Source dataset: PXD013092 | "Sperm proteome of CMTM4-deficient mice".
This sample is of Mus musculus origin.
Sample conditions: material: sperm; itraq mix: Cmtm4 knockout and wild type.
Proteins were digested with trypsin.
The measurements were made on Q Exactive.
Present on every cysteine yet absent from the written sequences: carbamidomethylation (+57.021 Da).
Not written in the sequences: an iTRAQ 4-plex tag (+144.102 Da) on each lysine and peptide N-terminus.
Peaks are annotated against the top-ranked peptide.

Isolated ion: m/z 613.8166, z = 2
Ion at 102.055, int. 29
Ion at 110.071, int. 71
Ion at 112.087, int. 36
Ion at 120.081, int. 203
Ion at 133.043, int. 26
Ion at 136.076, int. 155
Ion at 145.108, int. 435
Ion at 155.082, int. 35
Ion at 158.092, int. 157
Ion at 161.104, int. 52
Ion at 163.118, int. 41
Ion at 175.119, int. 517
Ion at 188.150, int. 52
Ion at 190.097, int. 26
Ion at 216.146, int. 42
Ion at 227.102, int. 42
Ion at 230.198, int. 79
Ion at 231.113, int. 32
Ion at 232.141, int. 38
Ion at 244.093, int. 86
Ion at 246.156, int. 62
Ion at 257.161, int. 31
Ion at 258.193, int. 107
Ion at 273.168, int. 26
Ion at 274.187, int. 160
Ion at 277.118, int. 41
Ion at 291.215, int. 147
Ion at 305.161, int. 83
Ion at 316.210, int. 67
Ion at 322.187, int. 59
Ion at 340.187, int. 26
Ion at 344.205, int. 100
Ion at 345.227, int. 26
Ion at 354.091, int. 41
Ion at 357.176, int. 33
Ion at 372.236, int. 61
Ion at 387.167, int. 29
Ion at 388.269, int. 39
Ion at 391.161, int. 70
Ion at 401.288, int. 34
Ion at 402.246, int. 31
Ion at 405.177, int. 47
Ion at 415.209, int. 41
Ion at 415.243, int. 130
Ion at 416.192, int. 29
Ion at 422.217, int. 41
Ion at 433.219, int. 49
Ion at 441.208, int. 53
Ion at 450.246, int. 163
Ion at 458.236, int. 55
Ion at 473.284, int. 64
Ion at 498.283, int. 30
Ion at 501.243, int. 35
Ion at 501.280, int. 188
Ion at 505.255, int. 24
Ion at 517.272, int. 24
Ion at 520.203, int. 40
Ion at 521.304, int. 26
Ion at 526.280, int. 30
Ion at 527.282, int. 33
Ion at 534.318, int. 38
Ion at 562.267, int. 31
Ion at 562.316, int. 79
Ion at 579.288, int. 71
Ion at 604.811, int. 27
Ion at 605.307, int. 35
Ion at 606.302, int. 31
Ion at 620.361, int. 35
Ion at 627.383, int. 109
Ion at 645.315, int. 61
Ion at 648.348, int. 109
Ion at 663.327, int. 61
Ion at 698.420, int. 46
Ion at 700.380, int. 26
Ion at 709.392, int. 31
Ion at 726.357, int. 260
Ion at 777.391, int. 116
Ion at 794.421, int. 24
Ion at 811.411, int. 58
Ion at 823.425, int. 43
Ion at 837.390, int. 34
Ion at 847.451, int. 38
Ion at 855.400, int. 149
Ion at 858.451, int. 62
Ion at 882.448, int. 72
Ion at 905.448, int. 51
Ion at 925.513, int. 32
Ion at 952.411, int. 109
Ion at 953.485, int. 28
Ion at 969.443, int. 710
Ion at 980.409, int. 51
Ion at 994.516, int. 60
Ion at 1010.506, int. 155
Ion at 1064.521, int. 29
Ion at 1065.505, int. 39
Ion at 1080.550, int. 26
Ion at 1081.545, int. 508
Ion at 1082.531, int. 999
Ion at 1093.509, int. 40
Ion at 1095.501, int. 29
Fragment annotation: 969.443 = y7; 175.119 = y1; 145.108 = whole tag; 726.357 = y5; 120.081 = F immonium; 501.280 = b3; 450.246 = y3; 158.092 = y1-NH3; 855.400 = y6; 777.391 = b5; 952.411 = y7-NH3; 648.348 = b4; 258.193 = b1; 305.161 = y2-NH3; 230.198 = a1; 579.288 = y4; 391.161 = internal NEF; 473.284 = a3; 372.236 = b2; 322.187 = y2; 905.448 = b6; 433.219 = y3-NH3; 405.177 = internal FEQ; 520.203 = internal NEFE; 112.087 = R-NH3 immonium; 605.307 = prec-NH3(2+); 837.390 = y6-H2O; 562.267 = y4-NH3; 102.055 = E immonium; 387.167 = internal FEQ-H2O; 604.811 = prec-H2O(2+)
Putative peptide: INEFEQFR (99%)
Molecular formula: C53[13C]3H83N14[15N]O16; Backbone bonds with an ion: 7 of 7; Species: Mus musculus